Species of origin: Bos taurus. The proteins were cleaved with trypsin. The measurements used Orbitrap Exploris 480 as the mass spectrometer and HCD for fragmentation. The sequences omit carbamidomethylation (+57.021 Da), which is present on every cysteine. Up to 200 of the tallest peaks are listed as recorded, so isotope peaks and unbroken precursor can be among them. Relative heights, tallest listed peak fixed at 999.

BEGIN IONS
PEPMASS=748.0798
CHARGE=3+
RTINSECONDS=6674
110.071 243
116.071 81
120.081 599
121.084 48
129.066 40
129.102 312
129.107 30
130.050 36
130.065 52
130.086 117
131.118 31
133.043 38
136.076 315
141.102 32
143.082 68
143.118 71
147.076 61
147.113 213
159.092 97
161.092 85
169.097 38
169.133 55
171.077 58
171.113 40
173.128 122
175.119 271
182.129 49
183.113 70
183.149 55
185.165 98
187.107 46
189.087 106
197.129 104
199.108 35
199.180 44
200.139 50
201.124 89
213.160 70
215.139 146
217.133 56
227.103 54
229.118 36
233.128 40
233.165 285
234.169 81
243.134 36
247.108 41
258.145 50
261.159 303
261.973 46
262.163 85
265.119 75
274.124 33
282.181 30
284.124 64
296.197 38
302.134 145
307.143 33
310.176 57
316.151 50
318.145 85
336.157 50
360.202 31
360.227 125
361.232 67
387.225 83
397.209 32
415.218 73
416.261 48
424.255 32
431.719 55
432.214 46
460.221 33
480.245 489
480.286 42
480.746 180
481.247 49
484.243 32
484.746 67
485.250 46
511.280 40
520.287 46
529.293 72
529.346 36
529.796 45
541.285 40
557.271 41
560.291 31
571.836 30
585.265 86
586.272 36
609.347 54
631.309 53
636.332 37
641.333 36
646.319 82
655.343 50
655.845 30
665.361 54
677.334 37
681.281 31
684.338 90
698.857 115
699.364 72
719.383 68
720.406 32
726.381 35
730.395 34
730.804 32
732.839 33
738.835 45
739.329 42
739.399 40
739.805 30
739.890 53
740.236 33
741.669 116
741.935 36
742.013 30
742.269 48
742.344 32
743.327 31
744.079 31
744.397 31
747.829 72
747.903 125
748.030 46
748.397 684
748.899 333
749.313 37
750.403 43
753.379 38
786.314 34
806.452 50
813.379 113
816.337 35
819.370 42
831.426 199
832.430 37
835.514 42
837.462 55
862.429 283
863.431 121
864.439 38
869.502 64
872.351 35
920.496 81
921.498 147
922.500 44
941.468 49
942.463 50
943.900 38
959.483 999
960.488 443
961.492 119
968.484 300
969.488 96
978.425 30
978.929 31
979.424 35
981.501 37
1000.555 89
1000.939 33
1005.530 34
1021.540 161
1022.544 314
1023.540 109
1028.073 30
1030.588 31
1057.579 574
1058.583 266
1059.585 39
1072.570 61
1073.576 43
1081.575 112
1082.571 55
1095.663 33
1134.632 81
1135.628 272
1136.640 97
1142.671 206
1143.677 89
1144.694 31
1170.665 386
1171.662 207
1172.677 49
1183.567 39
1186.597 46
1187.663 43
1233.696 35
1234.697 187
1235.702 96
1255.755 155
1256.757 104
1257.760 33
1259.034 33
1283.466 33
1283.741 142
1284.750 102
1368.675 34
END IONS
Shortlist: {"STFINRPALGILPPENFVEK": "fairly high, 90%"}
Formula: C104H164N26O29 | Calculated mass: 2241.2158 Da | Species: Bos taurus | Neutral mass: 2241.218 Da | Termini: one end was not made by the enzyme
Marked peaks:
147.113: y1
636.332: y5
862.429: y7
431.719: y7++
959.483: y8
480.245: y8++
1072.570: y9
189.087: b2
336.157: b3
719.383: b6
1000.555: b9
1057.579: b10
529.293: b10++
1170.665: b11
1283.741: b12
129.102: y1-H2O
130.086: y1-NH3
258.145: y2-H2O
941.468: y8-H2O
942.463: y8-NH3
171.077: b2-H2O
318.145: b3-H2O
520.287: b10-H2O++
161.092: a2
1142.671: a11
1255.755: a12
282.181: internal-PAL
585.265: internal-PPENF
684.338: internal-PPENFV
120.081: immonium F
121.084: immonium F M+1
480.746: y8++ M+1
481.247: y8++ M+2
529.796: b10++ M+1
586.272: internal-PPENF M+1
863.431: y7 M+1
864.439: y7 M+2
960.488: y8 M+1
961.492: y8 M+2
1058.583: b10 M+1
1059.585: b10 M+2
1073.576: y9 M+1
1143.677: a11 M+1
1171.662: b11 M+1
1256.757: a12 M+1
1257.760: a12 M+2
1284.750: b12 M+1